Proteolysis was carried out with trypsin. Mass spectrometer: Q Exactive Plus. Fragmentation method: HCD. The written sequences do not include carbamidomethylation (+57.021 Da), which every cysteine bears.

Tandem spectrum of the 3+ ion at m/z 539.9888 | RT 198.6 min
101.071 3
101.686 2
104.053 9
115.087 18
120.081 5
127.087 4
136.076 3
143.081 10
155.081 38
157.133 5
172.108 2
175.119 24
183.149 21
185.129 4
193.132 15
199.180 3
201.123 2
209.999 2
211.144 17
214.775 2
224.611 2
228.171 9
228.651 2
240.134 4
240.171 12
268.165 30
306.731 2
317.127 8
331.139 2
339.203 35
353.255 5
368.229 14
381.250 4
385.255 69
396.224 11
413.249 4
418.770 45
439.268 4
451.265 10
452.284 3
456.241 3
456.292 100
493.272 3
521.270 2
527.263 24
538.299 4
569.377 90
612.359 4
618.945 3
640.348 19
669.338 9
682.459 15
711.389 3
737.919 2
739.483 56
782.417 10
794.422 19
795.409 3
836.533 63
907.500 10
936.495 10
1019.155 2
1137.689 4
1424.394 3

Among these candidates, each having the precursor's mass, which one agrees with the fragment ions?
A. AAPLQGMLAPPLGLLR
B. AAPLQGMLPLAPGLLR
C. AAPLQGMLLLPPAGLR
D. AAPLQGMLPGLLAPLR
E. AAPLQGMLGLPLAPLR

D fits best. Matched ions (b and y): 9 for A, 10 for B, 9 for C, 17 for D and 14 for E.

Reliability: confident, 99%
Fragment matches:
175.119: y(1)+ +R
385.255: y(3)+ +PL
193.132: y(3)++
456.292: y(4)+ +A
228.651: y(4)++
569.377: y(5)+ +L
682.459: y(6)+ +L
739.483: y(7)+ +G
836.533: y(8)+ +P
418.770: y(8)++
1137.689: y(11)+ +GML
143.081: b(2)+ +AA
240.134: b(3)+ +P
538.299: b(6)+ +LQG
669.338: b(7)+ +M
782.417: b(8)+ +L
936.495: b(10)+ +PG
368.229: y(3)-NH3+
439.268: y(4)-NH3+
521.270: b(6)-NH3+
115.087: a(2)+
127.087: int. PG-CO
155.081: int. PG
157.133: int. LA-CO
183.149: int. PL-CO
185.129: int. LA
211.144: int. PL
268.165: int. LPG
317.127: int. QGM
339.203: int. PLQ
381.250: int. LPGL
396.224: int. PLQG
452.284: int. PGLLA
527.263: int. PLQGM
640.348: int. PLQGML
101.071: imm(Q)
104.053: imm(M)